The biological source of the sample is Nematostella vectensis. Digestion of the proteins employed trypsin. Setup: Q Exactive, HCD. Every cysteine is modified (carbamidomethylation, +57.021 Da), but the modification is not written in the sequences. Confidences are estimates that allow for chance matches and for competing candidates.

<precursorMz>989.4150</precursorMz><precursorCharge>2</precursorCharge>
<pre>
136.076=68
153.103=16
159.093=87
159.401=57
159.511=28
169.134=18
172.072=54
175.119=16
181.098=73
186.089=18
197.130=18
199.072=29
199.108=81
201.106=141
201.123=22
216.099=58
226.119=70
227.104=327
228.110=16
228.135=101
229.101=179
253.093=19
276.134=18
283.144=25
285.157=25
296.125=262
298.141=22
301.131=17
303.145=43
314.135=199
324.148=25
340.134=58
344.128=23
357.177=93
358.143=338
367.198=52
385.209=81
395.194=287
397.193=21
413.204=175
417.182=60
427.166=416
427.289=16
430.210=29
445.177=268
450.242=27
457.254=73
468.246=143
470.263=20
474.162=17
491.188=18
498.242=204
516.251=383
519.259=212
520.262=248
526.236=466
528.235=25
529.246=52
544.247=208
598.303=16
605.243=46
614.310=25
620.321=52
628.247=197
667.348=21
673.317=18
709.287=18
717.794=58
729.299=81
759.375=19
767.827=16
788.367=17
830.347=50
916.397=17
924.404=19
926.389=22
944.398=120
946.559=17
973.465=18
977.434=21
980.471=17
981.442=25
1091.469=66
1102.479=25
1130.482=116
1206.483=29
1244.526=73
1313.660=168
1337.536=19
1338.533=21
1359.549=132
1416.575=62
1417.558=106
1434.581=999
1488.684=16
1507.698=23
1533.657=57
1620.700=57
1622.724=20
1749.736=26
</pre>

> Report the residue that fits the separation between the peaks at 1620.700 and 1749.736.
The gap equals 129.036 and corresponds to glutamate (E), which has a residue mass of 129.043.

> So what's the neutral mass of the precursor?
With 1.00728 as the proton mass, (m/z − 1.00728) × 2 = 1976.815 Da.

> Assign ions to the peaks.
491.188 = y4; 628.247 = y5 +H; 729.299 = y6 +T; 830.347 = y7 +T; 1091.469 = y9 +NF; 1206.483 = y10 +D; 1337.536 = y11 +M; 1434.581 = y12 +P; 717.794 = y12++; 1533.657 = y13 +V; 1620.700 = y14 +S; 1749.736 = y15 +E; 229.101 = b2 +MP; 358.143 = b3 +E; 445.177 = b4 +S; 544.247 = b5 +V; 474.162 = y4-NH3; 1416.575 = y12-H2O; 1417.558 = y12-NH3; 709.287 = y12-NH3++; 340.134 = b3-H2O; 427.166 = b4-H2O; 526.236 = b5-H2O; 1130.482 = b10-H2O; 201.106 = a2; 417.182 = a4; 516.251 = a5; 169.134 = internal VP-CO; 197.130 = internal VP; 199.108 = internal PE-CO; 227.104 = internal PE; 296.125 = internal PES-H2O; 301.131 = internal WN; 314.135 = internal PES; 324.148 = internal HW; 344.128 = internal PMD; 413.204 = internal PESV; 605.243 = internal PMDNF; 159.093 = imm(W); 1338.533 = y11 M+1

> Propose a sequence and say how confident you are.
- MPESVPMDNFTTHWNDG | high, 98%